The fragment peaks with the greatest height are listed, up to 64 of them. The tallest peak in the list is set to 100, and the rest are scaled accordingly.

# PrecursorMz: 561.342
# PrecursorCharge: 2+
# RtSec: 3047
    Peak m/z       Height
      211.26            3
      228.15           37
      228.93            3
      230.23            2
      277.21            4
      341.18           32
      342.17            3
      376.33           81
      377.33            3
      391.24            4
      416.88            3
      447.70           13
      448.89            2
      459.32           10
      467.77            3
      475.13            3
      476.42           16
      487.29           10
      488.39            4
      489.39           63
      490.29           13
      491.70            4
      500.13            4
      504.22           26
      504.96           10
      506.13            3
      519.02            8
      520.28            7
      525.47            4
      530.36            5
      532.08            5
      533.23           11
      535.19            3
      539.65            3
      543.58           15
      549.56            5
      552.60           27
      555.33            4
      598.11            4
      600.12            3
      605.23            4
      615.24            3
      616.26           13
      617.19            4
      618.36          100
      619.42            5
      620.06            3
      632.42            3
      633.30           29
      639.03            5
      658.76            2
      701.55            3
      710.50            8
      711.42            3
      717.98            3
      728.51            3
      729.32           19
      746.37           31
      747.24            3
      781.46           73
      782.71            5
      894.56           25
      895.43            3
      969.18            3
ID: LNLYELK[TMT6plex]
Posterior probability: 0.99
Lower-ranked matches: none
Modifications: a TMT 6/10/11-plex tag on K7
Elemental formula: C50[13C]4H89N10[15N]O14
Bond coverage: 6 of 6
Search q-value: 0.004
Measured neutral mass: 1120.669 Da
Marked peaks:
618.36 → y(3)
376.33 → y(1)
781.46 → y(4)
489.39 → y(2)
228.15 → b(2)
341.18 → b(3)
746.37 → b(6)
633.30 → b(5)
552.60 → prec-H2O++
504.22 → b(4)
894.56 → y(5)
729.32 → b(6)-NH3
490.29 → y(2) 13C
447.70 → y(5)++
616.26 → b(5)-NH3
487.29 → b(4)-NH3
504.96 → y(6)++
619.42 → y(3) 13C
391.24 → y(4)++
488.39 → b(4)-NH3 13C
617.19 → b(5)-NH3 13C
377.33 → y(1) 13C
747.24 → b(6) 13C
895.43 → y(5) 13C
615.24 → b(5)-H2O

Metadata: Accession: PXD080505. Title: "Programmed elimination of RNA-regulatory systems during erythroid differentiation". Organisms in this study: Homo sapiens and Mus musculus. The sample: material: sorted blood reticulocytes; method: TMT multiplexed, SPS-MS3 with FAIMS; fraction: BPRP fraction 06. Digested with trypsin. Acquired with CID fragmentation. The fragment scans are low resolution (about ±0.5 m/z).